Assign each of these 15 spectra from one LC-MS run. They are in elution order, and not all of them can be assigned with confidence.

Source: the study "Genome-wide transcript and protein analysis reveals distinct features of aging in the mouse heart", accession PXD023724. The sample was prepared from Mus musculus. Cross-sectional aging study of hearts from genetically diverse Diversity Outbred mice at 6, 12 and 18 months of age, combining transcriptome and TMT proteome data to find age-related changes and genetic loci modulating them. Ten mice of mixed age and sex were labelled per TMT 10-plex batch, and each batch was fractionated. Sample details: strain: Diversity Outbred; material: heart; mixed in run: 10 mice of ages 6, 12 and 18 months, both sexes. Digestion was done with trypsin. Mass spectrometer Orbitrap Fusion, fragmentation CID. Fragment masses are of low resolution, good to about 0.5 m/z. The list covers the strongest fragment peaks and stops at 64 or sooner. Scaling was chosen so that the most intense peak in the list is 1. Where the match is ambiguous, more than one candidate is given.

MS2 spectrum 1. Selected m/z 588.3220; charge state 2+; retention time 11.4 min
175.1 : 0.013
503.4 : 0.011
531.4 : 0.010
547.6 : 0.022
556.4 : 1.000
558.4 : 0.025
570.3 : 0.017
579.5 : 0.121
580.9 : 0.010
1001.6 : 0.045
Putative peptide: [+229.1629]-STIM[+15.9949]SVHR
Assignment confidence: 70%
Close rivals: something unlisted (30%)
Explained peaks: 175.1 = y1, 531.4 = b3, 1001.6 = b7, 503.4 = a3, 579.5 = p-H2O(2+)

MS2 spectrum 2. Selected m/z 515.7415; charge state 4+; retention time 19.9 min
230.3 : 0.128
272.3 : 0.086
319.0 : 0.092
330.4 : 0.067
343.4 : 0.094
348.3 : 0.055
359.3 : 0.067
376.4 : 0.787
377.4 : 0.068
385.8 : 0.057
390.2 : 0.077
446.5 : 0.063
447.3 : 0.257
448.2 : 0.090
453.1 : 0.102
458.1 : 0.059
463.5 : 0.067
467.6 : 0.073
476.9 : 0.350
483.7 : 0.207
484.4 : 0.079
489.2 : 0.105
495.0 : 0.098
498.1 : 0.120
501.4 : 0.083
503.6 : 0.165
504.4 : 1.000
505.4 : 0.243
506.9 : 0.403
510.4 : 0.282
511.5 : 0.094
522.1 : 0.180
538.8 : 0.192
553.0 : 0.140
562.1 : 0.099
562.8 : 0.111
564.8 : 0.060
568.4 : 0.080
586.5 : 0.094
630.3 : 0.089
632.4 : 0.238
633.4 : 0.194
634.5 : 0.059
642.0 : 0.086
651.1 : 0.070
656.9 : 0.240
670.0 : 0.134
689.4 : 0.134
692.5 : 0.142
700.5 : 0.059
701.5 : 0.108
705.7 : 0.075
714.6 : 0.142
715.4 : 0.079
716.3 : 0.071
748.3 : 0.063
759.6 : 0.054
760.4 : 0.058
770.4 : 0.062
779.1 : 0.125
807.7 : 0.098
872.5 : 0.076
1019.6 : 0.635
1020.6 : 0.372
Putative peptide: [+229.1629]-ESGEGAEAEGATAEGAK[+229.1629], carrying a calcium ion in place of two protons (+37.947 Da) at an undetermined site
Assignment confidence: 90%
Close rivals: none
Species: Mus musculus
Explained peaks: 376.4 = y1, 447.3 = y2, 504.4 = y3, 467.6 = y8(2+), 586.5 = y10(2+), 651.1 = y11(2+), 632.4 = b4, 689.4 = b5, 760.4 = b6, 714.6 = b13(2+), 779.1 = b14(2+), 670.0 = b12-H2O(2+), 807.7 = b15(2+) or y15(2+), 377.4 = y1 13C, 448.2 = y2 13C, 505.4 = y3 13C

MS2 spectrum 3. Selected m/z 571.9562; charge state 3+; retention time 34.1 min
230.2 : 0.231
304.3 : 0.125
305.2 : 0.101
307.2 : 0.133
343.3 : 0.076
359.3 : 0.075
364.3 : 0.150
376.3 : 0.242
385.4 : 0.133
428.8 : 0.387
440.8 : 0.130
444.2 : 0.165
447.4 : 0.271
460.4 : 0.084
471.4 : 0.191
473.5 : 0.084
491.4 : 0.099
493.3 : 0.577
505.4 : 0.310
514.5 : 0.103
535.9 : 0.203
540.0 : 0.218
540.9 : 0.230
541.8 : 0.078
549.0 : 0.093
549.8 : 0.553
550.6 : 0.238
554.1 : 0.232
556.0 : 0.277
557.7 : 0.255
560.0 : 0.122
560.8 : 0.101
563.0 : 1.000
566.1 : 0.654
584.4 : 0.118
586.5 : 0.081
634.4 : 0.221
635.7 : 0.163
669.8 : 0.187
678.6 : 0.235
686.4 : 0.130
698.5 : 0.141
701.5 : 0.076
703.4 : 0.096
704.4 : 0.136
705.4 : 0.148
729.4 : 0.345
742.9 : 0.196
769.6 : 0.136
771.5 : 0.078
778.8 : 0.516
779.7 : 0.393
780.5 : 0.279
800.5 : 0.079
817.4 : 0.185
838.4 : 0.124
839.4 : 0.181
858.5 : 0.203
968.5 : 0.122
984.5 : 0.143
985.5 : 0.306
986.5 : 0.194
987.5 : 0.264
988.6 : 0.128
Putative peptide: [+229.1629]-EQLEEEEEAK[+229.1629] plus a sodium ion in place of a proton (+21.982 Da), site not determined
Assignment confidence: 90%
Close rivals: none
Species: Mus musculus
Explained peaks: 376.3 = y1, 447.4 = y2, 364.3 = y4(2+), 428.8 = y5(2+), 985.5 = y6, 493.3 = y6(2+), 678.6 = y9(2+), 729.4 = b4, 858.5 = b5, 987.5 = b6, 634.4 = b8(2+), 839.4 = y5-NH3, 968.5 = y6-NH3, 549.8 = b7-H2O(2+), 701.5 = a4, 566.1 = p-H2O(3+), 986.5 = y6 13C, 988.6 = b6 13C

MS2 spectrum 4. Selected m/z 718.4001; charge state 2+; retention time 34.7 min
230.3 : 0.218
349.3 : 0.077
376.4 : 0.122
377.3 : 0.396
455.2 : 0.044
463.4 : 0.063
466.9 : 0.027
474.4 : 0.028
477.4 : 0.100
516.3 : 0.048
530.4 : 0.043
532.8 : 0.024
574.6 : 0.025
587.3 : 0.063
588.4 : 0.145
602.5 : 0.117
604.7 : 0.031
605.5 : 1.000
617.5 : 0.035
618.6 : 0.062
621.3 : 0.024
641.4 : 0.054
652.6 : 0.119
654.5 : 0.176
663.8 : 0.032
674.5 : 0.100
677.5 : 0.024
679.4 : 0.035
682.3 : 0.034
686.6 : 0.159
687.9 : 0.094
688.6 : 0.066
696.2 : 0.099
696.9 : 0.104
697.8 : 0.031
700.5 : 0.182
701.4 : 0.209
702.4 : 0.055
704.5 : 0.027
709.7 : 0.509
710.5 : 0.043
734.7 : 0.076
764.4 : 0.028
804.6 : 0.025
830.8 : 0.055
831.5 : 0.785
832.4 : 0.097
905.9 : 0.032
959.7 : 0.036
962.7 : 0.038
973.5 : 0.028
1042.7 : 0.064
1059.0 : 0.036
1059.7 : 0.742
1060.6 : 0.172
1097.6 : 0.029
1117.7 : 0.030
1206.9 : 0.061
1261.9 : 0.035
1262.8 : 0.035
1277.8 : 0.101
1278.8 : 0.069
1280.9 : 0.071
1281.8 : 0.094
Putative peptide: [+229.1629]-FPNQN[+0.9840]QTK[+229.1629]
Assignment confidence: 85%
Close rivals: [+229.1629]-FPNQ[+0.9840]NQTK[+229.1629] (5%); [+229.1629]-FPN[+0.9840]QNQTK[+229.1629] (5%)
The fragments leave the site open.
Calculated monoisotopic mass: 1434.7873 Da; Species: Mus musculus
Explained peaks (best match): 376.4 = y1, 477.4 = y2, 605.5 = y3, 962.7 = y6, 1059.7 = y7, 530.4 = y7(2+), 377.3 = b1, 474.4 = b2, 588.4 = b3, 831.5 = b5, 1060.6 = b7, 349.3 = a1, 709.7 = p-H2O(2+), 832.4 = b5 13C

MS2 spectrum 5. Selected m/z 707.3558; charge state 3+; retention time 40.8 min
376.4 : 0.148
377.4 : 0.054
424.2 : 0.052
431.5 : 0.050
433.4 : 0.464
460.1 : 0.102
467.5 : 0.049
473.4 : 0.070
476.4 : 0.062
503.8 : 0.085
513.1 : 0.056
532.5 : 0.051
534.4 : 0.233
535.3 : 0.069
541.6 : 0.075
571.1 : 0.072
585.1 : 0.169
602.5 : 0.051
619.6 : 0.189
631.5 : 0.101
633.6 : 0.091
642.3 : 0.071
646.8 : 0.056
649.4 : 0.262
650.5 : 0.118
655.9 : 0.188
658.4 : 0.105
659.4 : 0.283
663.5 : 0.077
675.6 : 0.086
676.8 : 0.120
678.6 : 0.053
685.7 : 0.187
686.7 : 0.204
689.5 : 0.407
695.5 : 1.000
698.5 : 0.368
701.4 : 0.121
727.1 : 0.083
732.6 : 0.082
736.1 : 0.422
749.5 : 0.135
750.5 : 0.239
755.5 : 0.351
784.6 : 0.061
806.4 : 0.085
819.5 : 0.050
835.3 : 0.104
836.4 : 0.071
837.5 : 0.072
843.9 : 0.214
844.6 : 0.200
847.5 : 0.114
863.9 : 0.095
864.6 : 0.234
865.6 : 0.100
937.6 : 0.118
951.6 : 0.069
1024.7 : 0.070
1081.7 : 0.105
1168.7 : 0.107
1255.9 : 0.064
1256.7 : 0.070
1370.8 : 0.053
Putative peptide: SHQRLQNAFSSLSSVSSER
Assignment confidence: 50%
Close rivals: something unlisted (50%)
Explained peaks: 951.6 = y9, 476.4 = y9(2+), 1370.8 = y13, 806.4 = y15(2+), 678.6 = y18(3+), 750.5 = b6, 685.7 = b12(2+), 467.5 = y9-H2O(2+), 732.6 = b6-H2O, 847.5 = b7-NH3 or y8-NH3, 864.6 = y8 or b7

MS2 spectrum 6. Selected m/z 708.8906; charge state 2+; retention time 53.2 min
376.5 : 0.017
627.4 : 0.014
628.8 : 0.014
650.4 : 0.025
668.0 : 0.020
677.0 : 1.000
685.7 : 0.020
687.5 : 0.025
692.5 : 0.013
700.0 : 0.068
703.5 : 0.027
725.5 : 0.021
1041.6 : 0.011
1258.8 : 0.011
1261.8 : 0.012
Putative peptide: [+229.1629]-SLM[+15.9949]DEVVK[+229.1629] and a sodium ion in place of a proton (+21.982 Da), position not fixed by the fragments
Assignment confidence: 40%
Close rivals: something unlisted (60%)
Explained peaks: 376.5 = y1, 725.5 = y4, 692.5 = b4, 1041.6 = b7, 700.0 = p-H2O(2+)

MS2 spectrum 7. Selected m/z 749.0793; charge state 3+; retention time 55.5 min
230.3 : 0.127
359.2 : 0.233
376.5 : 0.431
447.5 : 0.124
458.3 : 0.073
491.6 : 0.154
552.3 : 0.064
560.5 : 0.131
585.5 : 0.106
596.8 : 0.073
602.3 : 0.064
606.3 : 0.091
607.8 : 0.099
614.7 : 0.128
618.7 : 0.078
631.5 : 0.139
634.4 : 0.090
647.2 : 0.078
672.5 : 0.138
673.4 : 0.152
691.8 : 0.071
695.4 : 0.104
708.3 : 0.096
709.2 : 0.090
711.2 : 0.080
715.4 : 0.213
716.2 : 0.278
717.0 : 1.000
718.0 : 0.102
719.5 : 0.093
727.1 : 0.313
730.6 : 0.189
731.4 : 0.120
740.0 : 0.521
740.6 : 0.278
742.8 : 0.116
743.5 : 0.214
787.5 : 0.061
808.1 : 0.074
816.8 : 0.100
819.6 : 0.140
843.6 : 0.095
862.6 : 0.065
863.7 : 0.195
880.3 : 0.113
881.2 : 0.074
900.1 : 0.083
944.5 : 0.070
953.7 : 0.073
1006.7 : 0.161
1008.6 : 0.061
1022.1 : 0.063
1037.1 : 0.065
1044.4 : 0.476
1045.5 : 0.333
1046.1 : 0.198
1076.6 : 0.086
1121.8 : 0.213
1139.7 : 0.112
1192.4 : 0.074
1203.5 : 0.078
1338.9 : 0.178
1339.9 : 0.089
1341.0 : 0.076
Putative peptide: no peptide assigned

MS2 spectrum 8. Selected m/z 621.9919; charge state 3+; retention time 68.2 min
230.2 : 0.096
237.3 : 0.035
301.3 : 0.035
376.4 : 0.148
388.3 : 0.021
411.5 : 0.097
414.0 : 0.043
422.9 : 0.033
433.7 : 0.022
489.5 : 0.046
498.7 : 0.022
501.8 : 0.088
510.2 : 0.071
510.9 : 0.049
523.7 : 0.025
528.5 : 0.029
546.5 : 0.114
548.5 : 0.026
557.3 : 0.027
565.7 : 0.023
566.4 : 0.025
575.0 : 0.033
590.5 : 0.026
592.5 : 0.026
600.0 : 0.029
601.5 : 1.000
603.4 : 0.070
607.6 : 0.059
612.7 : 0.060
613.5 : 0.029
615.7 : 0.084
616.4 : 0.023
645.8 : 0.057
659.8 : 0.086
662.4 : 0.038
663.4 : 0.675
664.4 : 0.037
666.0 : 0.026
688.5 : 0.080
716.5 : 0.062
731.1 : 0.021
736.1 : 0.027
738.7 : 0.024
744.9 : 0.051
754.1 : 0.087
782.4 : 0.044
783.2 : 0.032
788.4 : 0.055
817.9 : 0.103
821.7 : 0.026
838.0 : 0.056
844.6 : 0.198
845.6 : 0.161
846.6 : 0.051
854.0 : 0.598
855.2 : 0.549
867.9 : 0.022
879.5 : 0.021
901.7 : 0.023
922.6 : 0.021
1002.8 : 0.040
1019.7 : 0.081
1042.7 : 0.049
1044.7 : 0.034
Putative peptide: no confident match

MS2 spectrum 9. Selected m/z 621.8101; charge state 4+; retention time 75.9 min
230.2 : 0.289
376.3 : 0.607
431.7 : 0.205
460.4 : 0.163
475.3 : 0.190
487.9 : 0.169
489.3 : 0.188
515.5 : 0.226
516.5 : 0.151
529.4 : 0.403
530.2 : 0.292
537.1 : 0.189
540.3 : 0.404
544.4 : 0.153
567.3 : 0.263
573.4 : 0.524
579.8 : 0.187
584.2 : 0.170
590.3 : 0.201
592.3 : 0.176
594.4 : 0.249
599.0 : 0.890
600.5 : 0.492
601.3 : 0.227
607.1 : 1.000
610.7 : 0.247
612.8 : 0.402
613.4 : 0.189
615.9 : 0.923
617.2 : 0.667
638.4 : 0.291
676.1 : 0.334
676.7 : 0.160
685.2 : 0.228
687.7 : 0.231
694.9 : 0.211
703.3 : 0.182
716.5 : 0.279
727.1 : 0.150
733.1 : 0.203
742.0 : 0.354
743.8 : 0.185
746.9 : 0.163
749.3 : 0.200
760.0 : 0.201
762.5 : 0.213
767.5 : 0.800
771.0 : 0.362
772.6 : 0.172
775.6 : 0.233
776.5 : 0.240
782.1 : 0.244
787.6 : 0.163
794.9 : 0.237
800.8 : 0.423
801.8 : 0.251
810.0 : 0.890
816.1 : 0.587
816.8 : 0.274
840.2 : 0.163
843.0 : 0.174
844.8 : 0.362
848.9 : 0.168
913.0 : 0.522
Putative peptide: not identified

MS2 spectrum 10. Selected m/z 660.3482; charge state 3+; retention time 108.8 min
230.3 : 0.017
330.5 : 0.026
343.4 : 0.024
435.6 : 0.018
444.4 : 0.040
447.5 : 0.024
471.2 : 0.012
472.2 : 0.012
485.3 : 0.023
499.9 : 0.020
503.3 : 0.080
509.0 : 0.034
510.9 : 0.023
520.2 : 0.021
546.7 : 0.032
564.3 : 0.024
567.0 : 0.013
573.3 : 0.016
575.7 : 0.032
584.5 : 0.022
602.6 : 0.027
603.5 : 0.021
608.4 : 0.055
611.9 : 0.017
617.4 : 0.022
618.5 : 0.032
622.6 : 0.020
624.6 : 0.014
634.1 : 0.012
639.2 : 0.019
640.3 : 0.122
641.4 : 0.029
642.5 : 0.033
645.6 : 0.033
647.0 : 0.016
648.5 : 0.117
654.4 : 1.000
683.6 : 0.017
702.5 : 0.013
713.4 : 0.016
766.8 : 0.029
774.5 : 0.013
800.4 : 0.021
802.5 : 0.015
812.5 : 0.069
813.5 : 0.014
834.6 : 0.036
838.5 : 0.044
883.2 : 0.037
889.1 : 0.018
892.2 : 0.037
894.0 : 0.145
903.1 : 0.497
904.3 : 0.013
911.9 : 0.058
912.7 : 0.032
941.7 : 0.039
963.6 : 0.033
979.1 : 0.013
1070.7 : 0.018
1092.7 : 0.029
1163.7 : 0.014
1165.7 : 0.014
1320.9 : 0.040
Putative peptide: [+229.1629]-IQLVEEELDRAQER, carrying a sodium ion in place of a proton (+21.982 Da) at an undetermined site
Assignment confidence: 90%
Close rivals: none
Explained peaks: 503.3 = y4, 330.5 = y5(2+), 444.4 = y7(2+), 648.5 = y10(2+), 343.4 = b1, 812.5 = b5, 941.7 = b6, 1092.7 = b7, 1320.9 = b9, 838.5 = b12(2+), 903.1 = b13(2+), 485.3 = y4-H2O, 894.0 = b13-H2O(2+), 654.4 = p-H2O(3+), 813.5 = b5 13C

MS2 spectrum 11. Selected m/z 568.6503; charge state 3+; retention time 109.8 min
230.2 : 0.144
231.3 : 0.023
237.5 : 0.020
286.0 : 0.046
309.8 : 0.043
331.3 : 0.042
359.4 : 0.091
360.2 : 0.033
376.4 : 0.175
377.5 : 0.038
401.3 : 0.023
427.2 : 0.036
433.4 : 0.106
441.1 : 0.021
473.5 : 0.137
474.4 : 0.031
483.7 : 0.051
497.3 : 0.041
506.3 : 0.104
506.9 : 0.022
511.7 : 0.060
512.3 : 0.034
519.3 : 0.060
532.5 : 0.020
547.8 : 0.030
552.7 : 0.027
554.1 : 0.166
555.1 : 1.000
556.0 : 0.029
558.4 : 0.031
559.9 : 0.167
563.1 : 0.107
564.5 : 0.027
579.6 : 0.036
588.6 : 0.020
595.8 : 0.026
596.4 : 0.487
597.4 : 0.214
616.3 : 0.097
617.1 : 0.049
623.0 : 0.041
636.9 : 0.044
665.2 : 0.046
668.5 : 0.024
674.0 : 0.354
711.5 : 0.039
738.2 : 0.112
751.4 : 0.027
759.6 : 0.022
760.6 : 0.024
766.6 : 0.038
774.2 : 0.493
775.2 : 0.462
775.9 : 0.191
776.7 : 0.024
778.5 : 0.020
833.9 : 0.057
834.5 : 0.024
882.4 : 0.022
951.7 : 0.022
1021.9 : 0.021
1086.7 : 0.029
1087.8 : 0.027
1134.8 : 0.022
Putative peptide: [+229.1629]-EFGPVVIDYGK[+229.1629], carrying a sodium ion in place of a proton (+21.982 Da) at an undetermined site
Assignment confidence: 90%
Close rivals: none
Species: Mus musculus
Explained peaks: 376.4 = y1, 433.4 = y2, 596.4 = y3, 473.5 = y6(2+), 506.3 = b2, 759.6 = b5, 555.1 = b8(2+), 331.3 = a1, 359.4 = b1 or y1-NH3, 377.5 = y1 13C, 597.4 = y3 13C

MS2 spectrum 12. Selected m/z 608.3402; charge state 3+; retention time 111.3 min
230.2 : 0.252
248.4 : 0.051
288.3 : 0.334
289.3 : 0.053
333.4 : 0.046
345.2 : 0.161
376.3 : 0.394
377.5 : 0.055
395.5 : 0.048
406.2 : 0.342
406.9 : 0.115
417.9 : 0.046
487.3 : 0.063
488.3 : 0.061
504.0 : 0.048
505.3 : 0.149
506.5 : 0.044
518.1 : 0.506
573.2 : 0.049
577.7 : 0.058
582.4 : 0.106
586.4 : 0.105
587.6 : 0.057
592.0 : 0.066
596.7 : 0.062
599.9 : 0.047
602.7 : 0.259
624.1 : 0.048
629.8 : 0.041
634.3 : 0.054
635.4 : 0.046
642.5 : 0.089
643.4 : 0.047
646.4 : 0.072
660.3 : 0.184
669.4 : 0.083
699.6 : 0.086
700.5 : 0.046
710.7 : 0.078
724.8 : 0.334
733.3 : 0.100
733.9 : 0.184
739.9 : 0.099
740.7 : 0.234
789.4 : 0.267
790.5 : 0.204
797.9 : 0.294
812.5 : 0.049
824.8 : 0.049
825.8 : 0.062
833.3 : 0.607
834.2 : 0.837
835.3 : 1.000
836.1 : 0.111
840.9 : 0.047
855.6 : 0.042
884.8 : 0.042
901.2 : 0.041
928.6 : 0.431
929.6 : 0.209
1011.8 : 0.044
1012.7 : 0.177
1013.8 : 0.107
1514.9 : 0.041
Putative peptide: [+229.1629]-DLQILAEFHEK[+229.1629] + a sodium ion in place of a proton (+21.982 Da) (site open)
Assignment confidence: 90%
Close rivals: none
Explained peaks: 376.3 = y1, 505.3 = y2, 642.5 = y3, 789.4 = y4, 739.9 = y10(2+), 345.2 = b1, 586.4 = b3, 699.6 = b4, 812.5 = b5, 406.9 = b5(2+), 518.1 = b7(2+), 660.3 = b9(2+), 724.8 = b10(2+), 487.3 = y2-H2O, 582.4 = b8-H2O(2+), 602.7 = p-H2O(3+), 377.5 = y1 13C, 643.4 = y3 13C, 700.5 = b4 13C

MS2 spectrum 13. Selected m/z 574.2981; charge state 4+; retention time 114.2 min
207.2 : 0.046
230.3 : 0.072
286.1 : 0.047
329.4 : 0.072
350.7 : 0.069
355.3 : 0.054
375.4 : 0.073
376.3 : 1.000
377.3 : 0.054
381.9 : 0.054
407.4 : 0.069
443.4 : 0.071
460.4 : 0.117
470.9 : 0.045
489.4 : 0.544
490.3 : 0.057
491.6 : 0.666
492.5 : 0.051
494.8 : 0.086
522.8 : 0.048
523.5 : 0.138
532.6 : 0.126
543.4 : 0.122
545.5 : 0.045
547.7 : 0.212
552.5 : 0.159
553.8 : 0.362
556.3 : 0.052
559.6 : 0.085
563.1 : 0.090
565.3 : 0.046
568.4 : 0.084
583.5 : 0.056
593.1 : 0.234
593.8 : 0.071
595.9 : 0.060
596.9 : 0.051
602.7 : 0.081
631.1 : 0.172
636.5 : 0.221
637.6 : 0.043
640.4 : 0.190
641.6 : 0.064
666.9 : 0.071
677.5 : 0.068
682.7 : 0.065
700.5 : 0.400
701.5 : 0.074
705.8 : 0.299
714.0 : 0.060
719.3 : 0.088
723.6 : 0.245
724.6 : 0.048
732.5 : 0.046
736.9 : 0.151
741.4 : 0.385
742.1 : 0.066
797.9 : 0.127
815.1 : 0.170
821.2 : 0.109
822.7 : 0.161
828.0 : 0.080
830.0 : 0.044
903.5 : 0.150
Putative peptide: [+229.1629]-VNQELAGYTGGDVSFIK[+229.1629], carrying a calcium ion in place of two protons (+37.947 Da) at an undetermined site
Assignment confidence: 90%
Close rivals: none
Species: Mus musculus
Explained peaks: 376.3 = y1, 489.4 = y2, 636.5 = y3, 723.6 = y4, 822.7 = y5, 545.5 = y8(2+), 595.9 = y9(2+), 677.5 = y10(2+), 705.8 = y11(2+), 741.4 = y12(2+), 797.9 = y13(2+), 329.4 = b1, 443.4 = b2, 700.5 = b4, 736.9 = b12(2+), 830.0 = b14(2+), 903.5 = b15(2+), 543.4 = a3, 377.3 = y1 13C, 490.3 = y2 13C, 637.6 = y3 13C, 701.5 = b4 13C, 724.6 = y4 13C

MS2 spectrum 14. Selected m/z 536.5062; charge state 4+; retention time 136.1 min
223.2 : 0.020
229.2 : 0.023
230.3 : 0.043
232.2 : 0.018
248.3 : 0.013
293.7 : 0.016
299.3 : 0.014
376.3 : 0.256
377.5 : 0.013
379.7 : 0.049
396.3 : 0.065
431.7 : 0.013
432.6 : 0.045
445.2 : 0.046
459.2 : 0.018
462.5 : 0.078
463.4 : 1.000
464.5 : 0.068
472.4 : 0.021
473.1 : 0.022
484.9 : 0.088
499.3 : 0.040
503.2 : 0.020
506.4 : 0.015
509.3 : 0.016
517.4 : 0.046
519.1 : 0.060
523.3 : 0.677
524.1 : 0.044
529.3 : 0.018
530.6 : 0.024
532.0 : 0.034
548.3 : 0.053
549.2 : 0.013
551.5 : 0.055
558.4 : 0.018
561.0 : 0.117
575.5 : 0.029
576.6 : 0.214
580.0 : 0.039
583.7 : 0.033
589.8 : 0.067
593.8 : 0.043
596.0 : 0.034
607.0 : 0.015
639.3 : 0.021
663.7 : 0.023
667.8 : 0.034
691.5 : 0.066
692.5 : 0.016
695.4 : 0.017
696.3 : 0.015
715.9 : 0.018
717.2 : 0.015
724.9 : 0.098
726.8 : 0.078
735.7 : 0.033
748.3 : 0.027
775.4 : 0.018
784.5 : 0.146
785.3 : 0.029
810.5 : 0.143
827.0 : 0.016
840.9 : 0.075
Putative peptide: [+229.1629]-TC[+57.0215]GFDFSGALEDISK[+229.1629] plus a calcium ion in place of two protons (+37.947 Da), site not determined
Assignment confidence: 90%
Close rivals: none
Species: Mus musculus
Explained peaks: 376.3 = y1, 463.4 = y2, 576.6 = y3, 691.5 = y4, 593.8 = y9(2+), 724.9 = y11(2+), 548.3 = b3, 810.5 = b5, 784.5 = b12(2+), 464.5 = y2 13C, 549.2 = b3 13C, 692.5 = y4 13C

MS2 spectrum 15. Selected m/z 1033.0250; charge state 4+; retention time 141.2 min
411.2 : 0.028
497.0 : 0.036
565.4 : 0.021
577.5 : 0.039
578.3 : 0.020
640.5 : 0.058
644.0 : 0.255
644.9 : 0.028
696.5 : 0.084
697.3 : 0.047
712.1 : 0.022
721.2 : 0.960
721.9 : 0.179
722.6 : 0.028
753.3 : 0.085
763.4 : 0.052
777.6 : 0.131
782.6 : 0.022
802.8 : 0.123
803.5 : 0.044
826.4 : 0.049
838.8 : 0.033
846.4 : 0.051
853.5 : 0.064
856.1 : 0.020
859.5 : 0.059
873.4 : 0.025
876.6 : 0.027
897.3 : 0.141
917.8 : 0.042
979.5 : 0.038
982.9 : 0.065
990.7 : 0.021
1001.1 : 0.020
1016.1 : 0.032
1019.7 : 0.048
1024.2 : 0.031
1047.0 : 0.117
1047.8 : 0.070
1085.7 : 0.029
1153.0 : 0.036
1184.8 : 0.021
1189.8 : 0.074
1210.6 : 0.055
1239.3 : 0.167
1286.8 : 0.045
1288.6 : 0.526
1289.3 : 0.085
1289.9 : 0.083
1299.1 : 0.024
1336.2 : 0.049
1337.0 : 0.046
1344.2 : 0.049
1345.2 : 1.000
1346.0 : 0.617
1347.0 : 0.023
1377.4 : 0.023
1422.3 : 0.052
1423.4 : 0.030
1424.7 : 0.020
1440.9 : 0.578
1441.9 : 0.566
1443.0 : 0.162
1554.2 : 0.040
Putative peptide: [+229.1629]-SHPSAPWTGQ[+0.9840]IIVTEEEPTEGVIPGPPTDLSVTEATR
Assignment confidence: 80%
Close rivals: something unlisted (20%)
Explained peaks: 577.5 = y5, 763.4 = y7, 876.6 = y8, 1286.8 = y12, 644.0 = y12(2+), 1440.9 = y14, 721.2 = y14(2+), 777.6 = y15(2+), 640.5 = b10(2+), 753.3 = b12(2+), 802.8 = b13(2+), 853.5 = b14(2+), 1047.0 = b17(2+), 1210.6 = b20(2+), 1239.3 = b21(2+), 1288.6 = b22(2+), 1345.2 = b23(2+), 1422.3 = b25(2+), 859.5 = y8-NH3, 578.3 = y5 13C, 1441.9 = y14 13C